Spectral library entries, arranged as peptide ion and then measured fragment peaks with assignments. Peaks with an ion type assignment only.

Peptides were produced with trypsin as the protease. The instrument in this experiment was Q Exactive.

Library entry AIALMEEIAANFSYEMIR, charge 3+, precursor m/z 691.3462
m/z: 102.06 Int.: 4 Imm-E
m/z: 104.05 Int.: 9 Imm-M
m/z: 115.09 Int.: 3 AA-28 internal
m/z: 120.08 Int.: 78 Imm-F
m/z: 136.07 Int.: 17 Imm-Y
m/z: 143.08 Int.: 4 AA internal
m/z: 157.13 Int.: 100 a_2
m/z: 158.09 Int.: 3 y_1-17
m/z: 175.12 Int.: 26 y_1
m/z: 185.13 Int.: 68 b_2
m/z: 186.09 Int.: 8 AN internal
m/z: 233.09 Int.: 2 ME-28 internal
m/z: 256.17 Int.: 16 b_3
m/z: 259.09 Int.: 3 EE internal
m/z: 261.09 Int.: 5 ME internal
m/z: 369.25 Int.: 8 b_4
m/z: 372.18 Int.: 4 EEI internal
m/z: 374.17 Int.: 4 LME internal
m/z: 380.14 Int.: 3 SYE internal
m/z: 385.21 Int.: 3 EIAA internal
m/z: 390.13 Int.: 17 MEE internal
m/z: 402.21 Int.: 3 y_3-17
m/z: 419.24 Int.: 18 y_3
m/z: 443.21 Int.: 3 EEIA internal
m/z: 445.21 Int.: 5 ALME internal
m/z: 500.29 Int.: 4 b_5
m/z: 503.21 Int.: 6 LMEE internal
m/z: 548.28 Int.: 26 y_4
m/z: 629.33 Int.: 4 b_6
m/z: 711.35 Int.: 18 y_5
m/z: 758.37 Int.: 10 b_7
m/z: 798.38 Int.: 40 y_6
m/z: 871.46 Int.: 7 b_8
m/z: 942.49 Int.: 5 b_9
m/z: 945.45 Int.: 24 y_7
m/z: 1042.47 Int.: 6 y_8-17
m/z: 1059.49 Int.: 24 y_8
m/z: 1113.50 Int.: 7 y_9-17
m/z: 1130.52 Int.: 18 y_9
m/z: 1184.54 Int.: 7 y_10-17
m/z: 1201.56 Int.: 18 y_10
m/z: 1314.64 Int.: 3 y_11
Probability correct: 0.99

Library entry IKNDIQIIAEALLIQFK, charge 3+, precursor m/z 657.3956
m/z: 101.07 Int.: 36 Imm-Q
m/z: 102.06 Int.: 19 Imm-E
m/z: 120.08 Int.: 80 Imm-F
m/z: 129.10 Int.: 100 y_1-18
m/z: 147.11 Int.: 21 y_1
m/z: 404.23 Int.: 20 y_3-18
m/z: 405.21 Int.: 34 y_3-17
m/z: 422.24 Int.: 41 y_3
m/z: 535.32 Int.: 66 y_4
m/z: 648.41 Int.: 43 y_5
m/z: 712.40 Int.: 33 b_6
m/z: 825.48 Int.: 44 b_7
m/z: 961.56 Int.: 27 y_8
m/z: 1032.59 Int.: 49 y_9
Probability correct: 0.99

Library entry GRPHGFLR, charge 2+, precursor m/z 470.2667
m/z: 110.07 Int.: 28 Imm-H
m/z: 112.09 Int.: 9 Imm-R-17
m/z: 120.08 Int.: 25 Imm-F
m/z: 158.09 Int.: 8 y_1-17
m/z: 175.12 Int.: 83 y_1
m/z: 197.10 Int.: 100 b_2-17
m/z: 214.13 Int.: 54 b_2
m/z: 235.12 Int.: 8 PH internal
m/z: 363.71 Int.: 13 y_6^2+
m/z: 448.24 Int.: 6 b_4
m/z: 461.75 Int.: 15 parent-17^2+
m/z: 492.29 Int.: 21 y_4
m/z: 505.26 Int.: 6 b_5
m/z: 552.29 Int.: 4 PHGFL internal
m/z: 624.33 Int.: 6 a_6
m/z: 629.35 Int.: 9 y_5
m/z: 652.33 Int.: 9 b_6
m/z: 726.40 Int.: 44 y_6
m/z: 737.42 Int.: 11 a_7
m/z: 765.41 Int.: 8 b_7
Probability correct: 0.99

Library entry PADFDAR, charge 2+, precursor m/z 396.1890
m/z: 112.09 Int.: 11 Imm-R-17
m/z: 120.08 Int.: 32 Imm-F
m/z: 141.10 Int.: 100 a_2
m/z: 158.09 Int.: 18 y_1-17
m/z: 169.10 Int.: 43 b_2
m/z: 175.12 Int.: 42 y_1
m/z: 246.16 Int.: 88 y_2
m/z: 361.18 Int.: 7 y_3
m/z: 508.25 Int.: 43 y_4
m/z: 546.22 Int.: 12 b_5
m/z: 623.28 Int.: 70 y_5
m/z: 694.31 Int.: 56 y_6
Probability correct: 0.99

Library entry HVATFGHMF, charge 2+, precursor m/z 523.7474
m/z: 104.05 Int.: 9 Imm-M
m/z: 110.07 Int.: 100 Imm-H
m/z: 120.08 Int.: 5 Imm-F
m/z: 166.09 Int.: 2 y_1
m/z: 167.09 Int.: 3 GH-28 internal
m/z: 195.09 Int.: 3 GH internal
m/z: 209.14 Int.: 35 a_2
m/z: 237.13 Int.: 11 b_2
m/z: 375.69 Int.: 3 b_7^2+
m/z: 434.19 Int.: 3 y_3
m/z: 491.20 Int.: 2 y_4
m/z: 585.31 Int.: 2 a_6
m/z: 595.29 Int.: 4 b_6-18
m/z: 613.31 Int.: 16 b_6
m/z: 810.36 Int.: 3 y_7
m/z: 909.43 Int.: 2 y_8
Probability correct: 0.98